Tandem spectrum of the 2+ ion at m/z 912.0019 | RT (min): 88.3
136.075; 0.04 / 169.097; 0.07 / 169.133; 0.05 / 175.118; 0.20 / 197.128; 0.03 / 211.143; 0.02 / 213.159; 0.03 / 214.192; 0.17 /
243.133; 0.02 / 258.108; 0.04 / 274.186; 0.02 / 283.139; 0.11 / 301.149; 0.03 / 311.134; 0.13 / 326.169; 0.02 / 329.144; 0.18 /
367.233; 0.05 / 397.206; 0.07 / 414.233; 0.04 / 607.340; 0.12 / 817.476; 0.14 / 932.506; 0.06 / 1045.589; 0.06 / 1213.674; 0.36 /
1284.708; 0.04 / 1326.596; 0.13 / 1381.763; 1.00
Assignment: EAGALPAPALDSLITQ[Deamidated]VR (0.90)
Modified residues: deamidation on Q16; Molecular formula: C80H135N21O27; Theoretical neutral mass: 1821.9836 Da; Cleavages seen: 10 of 17; Observed mass: 1821.989 Da; Stretches of unproven order: E1-G3, P8-A9, S12-Q16
Peak assignments:
* 169.097 = int PA
* 175.118 = y1
* 211.143 = int LP
* 258.108 = b3
* 274.186 = y2
* 301.149 = a4
* 311.134 = b4-H2O
* 329.144 = b4
* 397.206 = int PALD
* 607.340 = y11^2
* 817.476 = y7
* 932.506 = y8
* 1045.589 = y9
* 1213.674 = y11
* 1284.708 = y12
* 1381.763 = y13

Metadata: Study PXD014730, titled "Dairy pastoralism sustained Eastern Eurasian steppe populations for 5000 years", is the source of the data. Digestion protease: trypsin. Spectra from Q Exactive.